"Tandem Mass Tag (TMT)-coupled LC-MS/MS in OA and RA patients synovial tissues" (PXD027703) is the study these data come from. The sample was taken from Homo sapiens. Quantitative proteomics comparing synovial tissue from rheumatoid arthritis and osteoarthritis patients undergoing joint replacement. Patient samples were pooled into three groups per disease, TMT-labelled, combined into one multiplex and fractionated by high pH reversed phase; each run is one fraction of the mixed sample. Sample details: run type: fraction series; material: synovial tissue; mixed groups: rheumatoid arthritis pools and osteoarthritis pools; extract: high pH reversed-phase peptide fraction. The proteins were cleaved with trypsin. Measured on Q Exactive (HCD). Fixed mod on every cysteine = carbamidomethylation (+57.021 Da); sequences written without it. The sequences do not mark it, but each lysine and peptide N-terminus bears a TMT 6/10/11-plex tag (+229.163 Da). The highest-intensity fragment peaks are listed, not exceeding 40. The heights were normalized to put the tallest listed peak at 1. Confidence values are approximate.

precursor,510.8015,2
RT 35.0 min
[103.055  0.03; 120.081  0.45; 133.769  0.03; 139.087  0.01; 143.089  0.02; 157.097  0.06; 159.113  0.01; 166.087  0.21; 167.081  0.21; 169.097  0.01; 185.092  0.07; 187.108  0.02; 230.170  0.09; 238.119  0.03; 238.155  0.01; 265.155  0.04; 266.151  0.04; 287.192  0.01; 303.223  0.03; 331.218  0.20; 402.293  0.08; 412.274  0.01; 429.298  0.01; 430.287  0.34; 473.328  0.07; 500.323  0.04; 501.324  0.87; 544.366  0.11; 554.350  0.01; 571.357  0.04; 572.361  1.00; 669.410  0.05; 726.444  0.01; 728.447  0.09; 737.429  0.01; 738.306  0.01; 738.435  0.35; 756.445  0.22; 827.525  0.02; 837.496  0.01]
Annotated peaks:
* 572.361 = b4
* 501.324 = b3
* 120.081 = immonium F
* 738.435 = b6-18
* 430.287 = b2
* 756.445 = b6
* 166.087 = y1
* 167.081 = int PS-18
* 331.218 = b1
* 544.366 = a4
* 728.447 = a6
* 230.170 = cleaved tag
* 402.293 = a2
* 473.328 = a3
* 185.092 = int PS
* 157.097 = int PS-28
* 669.410 = b5
* 265.155 = y2
* 303.223 = a1
* 187.108 = int SV
* 412.274 = b2-18
* 169.097 = int AP
* 159.113 = int SV-28
* 554.350 = b4-18
Potential peptides:
1. TVAAPSVF (prob. 99%)
Molecular formula: C45[13C]4H78N9[15N]O13; Monoisotopic mass: 1019.5854 Da; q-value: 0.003; Order not fixed by the main ion series: none